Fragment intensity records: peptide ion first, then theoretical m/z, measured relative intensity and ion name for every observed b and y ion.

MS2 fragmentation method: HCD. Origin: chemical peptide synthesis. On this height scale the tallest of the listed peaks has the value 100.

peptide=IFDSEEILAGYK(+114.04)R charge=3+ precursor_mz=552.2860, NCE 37
(175.119,12) (y1)
(261.160,6) (b2)
(290.664,3) (y3++)
(319.174,2) (y4++)
(354.693,3) (y5++)
(376.187,6) (b3)
(417.257,6) (y2)
(463.219,5) (b4)
(580.320,14) (y3)
(592.261,4) (b5)
(637.342,77) (y4)
(708.379,100) (y5)
(721.304,16) (b6)
(821.463,57) (y6)
(834.388,4) (b7)
(934.547,15) (y7)
(1063.589,8) (y8)
(1192.632,1) (y9)
(1279.664,2) (y10)

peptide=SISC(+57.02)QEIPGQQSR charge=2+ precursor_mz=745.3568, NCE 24
(201.123,3) (b2)
(262.151,2) (y2)
(288.155,1) (b3)
(390.210,3) (y3)
(575.290,3) (y5)
(576.245,2) (b5)
(601.783,4) (y10++)
(645.299,5) (y11++)
(672.342,100) (y6)
(705.287,10) (b6)
(785.426,11) (y7)
(818.371,9) (b7)
(914.469,8) (y8)
(1042.528,5) (y9)
(1202.558,1) (y10)
(1289.590,3) (y11)

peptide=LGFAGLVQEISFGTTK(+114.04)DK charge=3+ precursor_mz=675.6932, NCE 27
(147.113,4) (y1)
(171.113,17) (b2)
(262.140,9) (y2)
(318.181,34) (b3)
(353.690,3) (y5++)
(382.201,3) (y6++)
(389.218,21) (b4)
(446.240,15) (b5)
(455.735,17) (y7++)
(499.251,15) (y8++)
(504.278,13) (y3)
(555.793,6) (y9++)
(559.324,26) (b6)
(605.325,20) (y4)
(620.314,4) (y10++)
(658.392,18) (b7)
(684.344,13) (y11++)
(706.373,26) (y5)
(733.878,19) (y12++)
(763.394,100) (y6)
(786.451,13) (b8)
(790.420,8) (y13++)
(818.931,43) (y14++)
(854.449,38) (y15++)
(910.463,51) (y7)
(915.493,46) (b9)
(927.983,17) (y16++)
(956.494,35) (y17++)
(997.495,97) (y8)
(1028.578,9) (b10)
(1110.579,21) (y9)
(1115.609,7) (b11)
(1239.622,16) (y10)
(1367.680,11) (y11)
(1466.749,3) (y12)

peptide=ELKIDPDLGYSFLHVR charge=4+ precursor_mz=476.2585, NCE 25
(175.119,4) (y1)
(206.127,1) (y3++)
(262.669,2) (y4++)
(274.187,5) (y2)
(307.836,2) (y7+++)
(336.203,5) (y5++)
(364.538,8) (y9+++)
(379.719,25) (y6++)
(406.213,1) (b7++)
(411.246,15) (y3)
(435.231,15) (y11+++)
(461.251,27) (y7++)
(462.755,1) (b8++)
(489.761,100) (y8++)
(491.266,1) (b9++)
(524.330,12) (y4)
(546.303,29) (y9++)
(553.967,3) (y14+++)
(599.340,6) (b5)
(603.817,6) (y10++)
(652.343,4) (y11++)
(671.399,9) (y5)
(758.431,17) (y6)
(811.420,16) (b7)
(978.516,2) (y8)

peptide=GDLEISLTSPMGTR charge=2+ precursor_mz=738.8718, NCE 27
(175.119,2) (y1)
(286.140,20) (b3)
(333.188,3) (y3)
(415.182,40) (b4)
(528.266,14) (b5)
(561.281,26) (y5)
(615.298,9) (b6)
(648.313,39) (y6)
(710.361,4) (y13++)
(728.383,4) (b7)
(749.361,65) (y7)
(829.430,3) (b8)
(862.445,28) (y8)
(949.477,100) (y9)
(1062.561,32) (y10)
(1191.604,6) (y11)

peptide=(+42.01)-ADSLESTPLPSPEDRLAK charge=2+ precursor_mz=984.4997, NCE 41
(147.113,8) (y1)
(218.150,5) (y2)
(229.082,57) (b2)
(316.114,100) (b3)
(331.234,5) (y3)
(429.198,30) (b4)
(487.335,53) (y4)
(506.775,5) (y9++)
(558.241,7) (b5)
(602.362,20) (y5)
(828.457,29) (y7)
(915.489,12) (y8)
(1012.542,66) (y9)
(1125.626,7) (y10)
(1222.679,59) (y11)
(1410.759,11) (y13)

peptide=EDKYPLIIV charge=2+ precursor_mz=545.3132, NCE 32
(118.086,21) (y1)
(231.170,81) (y2)
(317.148,5) (b5++)
(373.172,9) (b3)
(373.690,5) (b6++)
(536.235,29) (b4)
(633.288,5) (b5)
(746.372,67) (b6)
(845.549,2) (y7)
(859.456,100) (b7)
(972.540,7) (b8)